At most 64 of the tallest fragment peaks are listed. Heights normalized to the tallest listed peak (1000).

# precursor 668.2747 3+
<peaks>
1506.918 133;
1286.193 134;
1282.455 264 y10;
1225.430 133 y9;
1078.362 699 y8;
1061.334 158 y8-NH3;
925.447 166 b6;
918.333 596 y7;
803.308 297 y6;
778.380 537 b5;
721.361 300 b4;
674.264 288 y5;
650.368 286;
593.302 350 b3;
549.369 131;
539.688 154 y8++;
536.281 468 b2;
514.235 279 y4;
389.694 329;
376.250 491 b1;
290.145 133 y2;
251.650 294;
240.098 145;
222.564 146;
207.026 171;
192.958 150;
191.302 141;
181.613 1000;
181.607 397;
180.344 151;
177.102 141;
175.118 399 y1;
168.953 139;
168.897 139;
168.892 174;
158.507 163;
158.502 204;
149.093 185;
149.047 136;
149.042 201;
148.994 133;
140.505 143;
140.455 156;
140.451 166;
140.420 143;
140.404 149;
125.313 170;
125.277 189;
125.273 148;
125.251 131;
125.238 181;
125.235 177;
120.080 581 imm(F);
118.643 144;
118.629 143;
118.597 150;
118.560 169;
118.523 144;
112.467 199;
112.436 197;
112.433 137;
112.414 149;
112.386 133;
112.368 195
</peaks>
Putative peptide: (tmtpro)-AC(cam)GQGFC(cam)DEC(cam)SHDR (99%)
Formula: C72[13C]7H120N24[15N]2O29S3
Explained intensity: 42%
Bond coverage: 12 of 13
From protein: Zinc finger FYVE domain-containing protein 1 (ZFYVE1, Q9HBF4)
Residues: 739-752
Organism: Homo sapiens
Residues whose order the peaks leave open: S11-H12

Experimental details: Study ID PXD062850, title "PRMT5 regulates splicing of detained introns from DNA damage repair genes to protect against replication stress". Source organism: Homo sapiens. The sample: material: Merkel cell carcinoma cells. The digestion used trypsin. For these measurements the instrument was Orbitrap Eclipse and fragmentation was done by HCD.